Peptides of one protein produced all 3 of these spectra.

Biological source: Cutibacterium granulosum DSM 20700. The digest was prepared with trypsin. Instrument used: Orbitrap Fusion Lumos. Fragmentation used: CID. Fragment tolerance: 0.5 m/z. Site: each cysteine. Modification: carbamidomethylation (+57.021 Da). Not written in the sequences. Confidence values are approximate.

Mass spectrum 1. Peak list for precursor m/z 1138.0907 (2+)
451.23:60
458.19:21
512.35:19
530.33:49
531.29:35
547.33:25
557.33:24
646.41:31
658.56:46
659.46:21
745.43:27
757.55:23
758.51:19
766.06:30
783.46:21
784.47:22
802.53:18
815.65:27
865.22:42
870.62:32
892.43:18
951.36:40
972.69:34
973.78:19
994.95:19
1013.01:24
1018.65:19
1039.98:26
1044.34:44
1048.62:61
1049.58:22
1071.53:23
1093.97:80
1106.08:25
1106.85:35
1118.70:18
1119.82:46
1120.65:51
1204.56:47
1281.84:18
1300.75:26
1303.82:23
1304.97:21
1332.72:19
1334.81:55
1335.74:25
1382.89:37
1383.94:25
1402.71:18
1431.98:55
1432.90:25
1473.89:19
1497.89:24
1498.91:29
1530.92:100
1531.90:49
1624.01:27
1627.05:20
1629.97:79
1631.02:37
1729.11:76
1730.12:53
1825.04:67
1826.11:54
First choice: HVVDPAKWDGVQVVVVGDGEVA - near certain
Fragment matches: 451.23: b4, 530.33: b5-H2O, 547.33: y6, 646.41: y7, 745.43: y8, 766.06: b14^2, 815.65: b15^2, 951.36: b18^2, 1044.34: b20^2, 1048.62: b9, 1049.58: b9+i, 1071.53: y11, 1204.56: b11, 1332.72: b12, 1431.98: b13, 1432.90: b13+i, 1530.92: b14, 1531.90: b14+i, 1629.97: b15, 1631.02: b15+i, 1729.11: b16, 1730.12: b16+i, 1825.04: y18, 1826.11: y18+i

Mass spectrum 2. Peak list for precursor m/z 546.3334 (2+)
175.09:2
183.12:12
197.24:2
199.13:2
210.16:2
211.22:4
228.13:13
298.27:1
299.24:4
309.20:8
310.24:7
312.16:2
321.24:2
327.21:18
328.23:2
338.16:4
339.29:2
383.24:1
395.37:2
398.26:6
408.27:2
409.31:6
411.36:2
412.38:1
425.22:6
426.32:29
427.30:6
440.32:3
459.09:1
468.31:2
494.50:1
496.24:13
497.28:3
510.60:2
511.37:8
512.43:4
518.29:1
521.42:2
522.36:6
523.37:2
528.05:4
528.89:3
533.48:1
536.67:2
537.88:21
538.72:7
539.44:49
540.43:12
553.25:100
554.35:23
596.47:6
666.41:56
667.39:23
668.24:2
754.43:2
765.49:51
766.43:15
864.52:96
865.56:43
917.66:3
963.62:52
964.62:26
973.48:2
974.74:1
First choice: KVVVLGASYR - near certain
Fragment matches: 175.09: y1, 211.22: b2-NH3, 228.13: b2, 299.24: a3, 309.20: b3-H2O, 327.21: b3, 338.16: y2, 398.26: a4, 409.31: b4-NH3, 425.22: y3, 426.32: b4, 427.30: b4+i, 496.24: y4, 497.28: y4+i, 511.37: a5, 522.36: b5-NH3, 523.37: b5-NH3+i, 539.44: b5, 540.43: b5+i, 553.25: y5, 554.35: y5+i, 596.47: b6, 666.41: y6, 765.49: y7, 766.43: y7+i, 864.52: y8, 865.56: y8+i, 917.66: b9, 963.62: y9, 964.62: y9+i

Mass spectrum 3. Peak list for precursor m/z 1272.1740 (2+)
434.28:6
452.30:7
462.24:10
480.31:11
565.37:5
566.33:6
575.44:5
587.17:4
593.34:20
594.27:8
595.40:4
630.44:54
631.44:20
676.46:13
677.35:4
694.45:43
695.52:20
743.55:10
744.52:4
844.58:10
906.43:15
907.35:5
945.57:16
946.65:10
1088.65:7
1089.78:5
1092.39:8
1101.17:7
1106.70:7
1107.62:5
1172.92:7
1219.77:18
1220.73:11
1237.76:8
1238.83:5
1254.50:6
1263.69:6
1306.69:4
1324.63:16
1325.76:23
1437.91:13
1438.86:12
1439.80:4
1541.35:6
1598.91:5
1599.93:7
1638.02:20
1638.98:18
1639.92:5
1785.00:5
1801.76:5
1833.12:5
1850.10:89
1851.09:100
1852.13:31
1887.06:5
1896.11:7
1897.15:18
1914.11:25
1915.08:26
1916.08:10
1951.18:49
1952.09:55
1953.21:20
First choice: SLAAHLTPDTVISYETTLPVGTTR - near certain
Fragment matches: 434.28: y4, 452.30: a5, 462.24: b5-H2O, 480.31: b5, 565.37: a6, 575.44: b6-H2O, 593.34: b6, 594.27: b6+i, 630.44: y6, 631.44: y6+i, 676.46: b7-H2O, 677.35: b7-H2O+i, 694.45: b7, 695.52: b7+i, 743.55: y7, 744.52: y7+i, 844.58: y8, 906.43: b9, 907.35: b9+i, 945.57: y9, 946.65: y9+i, 1088.65: b11-H2O, 1089.78: b11-H2O+i, 1092.39: y20-H2O^2, 1101.17: y20^2, 1106.70: b11, 1107.62: b11+i, 1219.77: b12, 1237.76: y11, 1238.83: y11+i, 1324.63: y12, 1437.91: y13, 1438.86: y13+i, 1598.91: b15, 1638.02: y15, 1638.98: y15+i, 1833.12: y17-NH3, 1850.10: y17, 1851.09: y17+i, 1896.11: b18-H2O, 1914.11: b18, 1915.08: b18+i, 1951.18: y18, 1952.09: y18+i

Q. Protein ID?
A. Nucleotide sugar dehydrogenase (H641_03702, U1GK67).

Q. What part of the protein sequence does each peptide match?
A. SLAAHLTPDTVISYETTLPVGTTR (107-130), KVVVLGASYR (321-330), HVVDPAKWDGVQVVVVGDGEVA (412-433).

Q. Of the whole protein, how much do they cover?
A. The covered part amounts to 56 of 433 residues (13%).